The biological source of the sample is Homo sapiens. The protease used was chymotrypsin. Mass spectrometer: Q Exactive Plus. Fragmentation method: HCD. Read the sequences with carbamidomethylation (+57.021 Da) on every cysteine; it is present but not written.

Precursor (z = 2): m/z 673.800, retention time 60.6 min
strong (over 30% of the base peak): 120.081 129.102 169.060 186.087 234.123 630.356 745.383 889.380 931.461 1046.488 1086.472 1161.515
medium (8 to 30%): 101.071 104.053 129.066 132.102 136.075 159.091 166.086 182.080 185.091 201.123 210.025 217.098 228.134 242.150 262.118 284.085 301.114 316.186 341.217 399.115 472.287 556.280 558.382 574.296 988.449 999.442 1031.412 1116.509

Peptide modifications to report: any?
Yes, as follows: deamidation on N6.

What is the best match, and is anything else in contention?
{"GQDDWN[Deamidated]GTRPSL": "high"}

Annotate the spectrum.
101.07  Imm-Q
132.10  y1+
159.09  Imm-W
169.06  b2-NH3+
185.09  int(PS)
186.09  b2+
201.12  y2-H2O+
284.09  b3-NH3+
301.11  b3+
316.19  y3+
399.12  b4-NH3+
472.29  y4+
630.36  y6+
745.38  y7+
931.46  y8+
1031.41  b9+
1046.49  y9+
1161.52  y10+

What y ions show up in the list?
y1, y3, y4, y6, y7, y8, y9 and y10.

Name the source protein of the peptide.
KH domain-containing, RNA-binding, signal transduction-associated protein 1 (KHDRBS1, Q07666), residues 412 to 423.